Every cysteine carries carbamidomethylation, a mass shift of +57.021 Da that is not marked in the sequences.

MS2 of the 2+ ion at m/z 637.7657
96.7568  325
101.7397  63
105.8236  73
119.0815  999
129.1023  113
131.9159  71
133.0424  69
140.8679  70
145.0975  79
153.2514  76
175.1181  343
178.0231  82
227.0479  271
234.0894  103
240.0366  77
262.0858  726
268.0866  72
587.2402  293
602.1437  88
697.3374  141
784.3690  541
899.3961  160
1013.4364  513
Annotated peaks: {"175.1181": "y1", "697.3374": "y5", "784.3690": "y6", "899.3961": "y7", "1013.4364": "y8", "587.2402": "y9^2", "262.0858": "b2", "234.0894": "a2", "133.0424": "C(cam) immonium"}
Top candidate: TCNDSSFCKR (confidence 99%)
Mods: only the fixed ones
Calculated mass: 1273.5180 Da
Mass error: -0.9 ppm
Cleavages seen: 6 of 9
From protein: Neutral alpha-glucosidase AB (TRIADDRAFT_37096, B3RJS4)
Residues: 36-45
Precursor neutral mass: 1273.517 Da
Residues whose order the peaks leave open: S6-K9

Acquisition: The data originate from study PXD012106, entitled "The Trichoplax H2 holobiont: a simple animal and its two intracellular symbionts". The sample originates from Trichoplax sp. H2. The peptides come from proteins digested with trypsin. Data were collected with HCD fragmentation on Q Exactive.